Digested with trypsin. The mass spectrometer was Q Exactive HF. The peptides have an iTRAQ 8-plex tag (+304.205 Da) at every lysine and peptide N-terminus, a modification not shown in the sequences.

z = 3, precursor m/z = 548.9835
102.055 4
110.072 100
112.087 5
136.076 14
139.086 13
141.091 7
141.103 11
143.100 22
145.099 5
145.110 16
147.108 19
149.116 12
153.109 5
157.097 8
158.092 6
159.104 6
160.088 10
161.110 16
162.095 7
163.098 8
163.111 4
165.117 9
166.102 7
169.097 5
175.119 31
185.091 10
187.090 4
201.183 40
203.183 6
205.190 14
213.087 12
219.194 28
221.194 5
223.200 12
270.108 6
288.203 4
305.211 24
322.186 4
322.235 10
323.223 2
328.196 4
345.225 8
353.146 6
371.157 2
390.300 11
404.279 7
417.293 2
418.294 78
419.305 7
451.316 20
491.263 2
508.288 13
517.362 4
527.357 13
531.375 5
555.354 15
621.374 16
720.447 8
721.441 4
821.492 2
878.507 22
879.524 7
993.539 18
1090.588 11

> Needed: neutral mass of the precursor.
Computed: 1643.929 Da. Method: (m/z − 1.00728) × 3.

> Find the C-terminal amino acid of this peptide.
Arginine (R)

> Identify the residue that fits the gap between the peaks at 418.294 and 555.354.
Gap of 137.060 observed, consistent with residue mass 137.059 for histidine (H).

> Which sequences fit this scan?
LHPDGTVLYGLR
P(correct): 99%

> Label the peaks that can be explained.
- 110.072: imm(H)
- 112.087: imm(R-NH3)
- 136.076: imm(Y)
- 158.092: y1-NH3+
- 175.119: y1+
- 185.091: PD-CO internal
- 213.087: PD internal
- 270.108: PDG internal
- 288.203: y2+
- 305.211: tag ion
- 328.196: y3-NH3+
- 345.225: y3+
- 371.157: PDGT internal
- 390.300: a1+
- 418.294: b1+
- 491.263: y4-NH3+
- 508.288: y4+
- 527.357: a2+
- 555.354: b2+
- 621.374: y5+
- 720.447: y6+
- 821.492: y7+
- 878.507: y8+
- 993.539: y9+
- 1090.588: y10+